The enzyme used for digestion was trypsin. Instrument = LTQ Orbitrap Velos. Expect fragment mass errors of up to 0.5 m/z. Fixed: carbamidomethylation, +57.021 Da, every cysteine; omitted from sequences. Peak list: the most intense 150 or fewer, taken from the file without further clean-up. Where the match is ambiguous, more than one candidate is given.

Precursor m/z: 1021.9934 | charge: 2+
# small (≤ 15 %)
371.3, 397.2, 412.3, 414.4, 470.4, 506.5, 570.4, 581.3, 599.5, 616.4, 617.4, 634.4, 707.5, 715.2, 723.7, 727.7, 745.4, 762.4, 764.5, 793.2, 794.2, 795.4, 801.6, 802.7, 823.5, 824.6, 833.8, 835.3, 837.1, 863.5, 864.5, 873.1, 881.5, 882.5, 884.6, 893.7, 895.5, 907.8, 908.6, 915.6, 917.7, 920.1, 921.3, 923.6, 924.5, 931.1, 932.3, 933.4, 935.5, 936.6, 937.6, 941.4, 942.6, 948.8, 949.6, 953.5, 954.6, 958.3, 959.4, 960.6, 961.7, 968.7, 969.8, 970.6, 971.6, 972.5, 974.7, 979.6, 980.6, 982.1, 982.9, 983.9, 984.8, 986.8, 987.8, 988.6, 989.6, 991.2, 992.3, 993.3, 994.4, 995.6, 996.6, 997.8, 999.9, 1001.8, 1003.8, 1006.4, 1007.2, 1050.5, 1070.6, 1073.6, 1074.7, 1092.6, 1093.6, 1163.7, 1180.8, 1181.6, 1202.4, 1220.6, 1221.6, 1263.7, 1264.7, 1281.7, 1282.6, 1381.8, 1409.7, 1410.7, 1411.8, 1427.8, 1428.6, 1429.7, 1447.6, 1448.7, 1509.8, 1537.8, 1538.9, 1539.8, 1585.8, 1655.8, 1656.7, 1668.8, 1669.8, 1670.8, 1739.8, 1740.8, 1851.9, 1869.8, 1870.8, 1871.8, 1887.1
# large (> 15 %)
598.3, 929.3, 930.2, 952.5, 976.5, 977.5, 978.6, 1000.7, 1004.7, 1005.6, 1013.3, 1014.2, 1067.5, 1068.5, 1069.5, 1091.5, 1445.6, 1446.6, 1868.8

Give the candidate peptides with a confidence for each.
1. GEAIARPQEDITQQMAER - confident

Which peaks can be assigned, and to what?
- 929.3: y16^2+
- 976.5: y8
- 1067.5: b10
- 977.5: y8 isotope
- 1068.5: b10 isotope
- 1445.6: y12
- 1446.6: y12 isotope
- 1091.5: y9
- 598.3: b6
- 952.5: b9
- 1868.8: b17
- 1869.8: b17 isotope
- 953.5: b9 isotope
- 1092.6: y9 isotope
- 1409.7: b13
- 1281.7: b12
- 1410.7: b13 isotope
- 863.5: y7
- 599.5: b6 isotope
- 1428.6: y12-NH3
- 924.5: a9
- 1538.9: b14 isotope
- 1537.8: b14
- 1220.6: y10
- 634.4: y5
- 1655.8: y14-NH3
- 1668.8: b15
- 371.3: b4
- 1429.7: y12-NH3 isotope
- 1282.6: b12 isotope
- 762.4: y6
- 1050.5: b10-NH3
- 1221.6: y10 isotope
- 581.3: b6-NH3
- 1669.8: b15 isotope
- 1739.8: b16
- 1073.6: y9-H2O
- 823.5: b8
- 1264.7: b12-NH3
- 1263.7: b12-H2O
- 1656.7: y14-NH3 isotope
- 1163.7: b11-NH3
- 1740.8: b16 isotope
- 864.5: y7 isotope

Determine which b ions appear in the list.
b4, b6, b8, b9, b10, b12, b13, b14, b15, b16 and b17.